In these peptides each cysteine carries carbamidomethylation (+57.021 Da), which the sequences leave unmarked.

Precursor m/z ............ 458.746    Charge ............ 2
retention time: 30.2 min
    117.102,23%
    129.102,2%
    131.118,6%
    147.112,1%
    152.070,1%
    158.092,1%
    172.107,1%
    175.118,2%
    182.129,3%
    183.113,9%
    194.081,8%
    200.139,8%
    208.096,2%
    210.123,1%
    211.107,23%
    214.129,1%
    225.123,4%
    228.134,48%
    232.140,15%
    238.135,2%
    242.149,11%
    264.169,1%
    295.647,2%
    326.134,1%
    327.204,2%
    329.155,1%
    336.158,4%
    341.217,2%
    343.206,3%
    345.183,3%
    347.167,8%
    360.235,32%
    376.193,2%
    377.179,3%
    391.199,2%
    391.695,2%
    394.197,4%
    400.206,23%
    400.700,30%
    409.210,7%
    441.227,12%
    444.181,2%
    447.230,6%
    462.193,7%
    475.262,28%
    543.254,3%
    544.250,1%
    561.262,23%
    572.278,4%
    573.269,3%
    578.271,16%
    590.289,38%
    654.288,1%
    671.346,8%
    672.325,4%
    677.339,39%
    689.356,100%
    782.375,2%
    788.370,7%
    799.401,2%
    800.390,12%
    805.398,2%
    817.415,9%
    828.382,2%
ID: VQVDDGRK (99%)
Elemental formula: C37H65N13O14
Share of listed intensity explained: 63%
From protein: Arginine--tRNA ligase, cytoplasmic (RARS1, P54136)
Protein positions: 355-362
Stretches of unproven order: G6-R7
Peak assignments: 147.112 (y(1)) | 360.235 (y(3)) | 475.262 (y(4)) | 238.135 (y(4)++) | 590.289 (y(5)) | 295.647 (y(5)++) | 689.356 (y(6)) | 345.183 (y(6)++) | 817.415 (y(7)) | 409.210 (y(7)++) | 228.134 (b(2)) | 327.204 (b(3)) | 129.102 (y(1)-H2O) | 343.206 (y(3)-NH3) | 572.278 (y(5)-H2O) | 671.346 (y(6)-H2O) | 672.325 (y(6)-NH3) | 799.401 (y(7)-H2O) | 800.390 (y(7)-NH3) | 400.206 (y(7)-H2O++) | 400.700 (y(7)-NH3++) | 210.123 (b(2)-H2O) | 211.107 (b(2)-NH3) | 377.179 (b(7)-NH3++) | 200.139 (a(2)) | 214.129 (int(GR)) | 329.155 (int(DGR)) | 444.181 (int(DDGR))

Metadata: Source species: Homo sapiens. How were the ions fragmented? By HCD.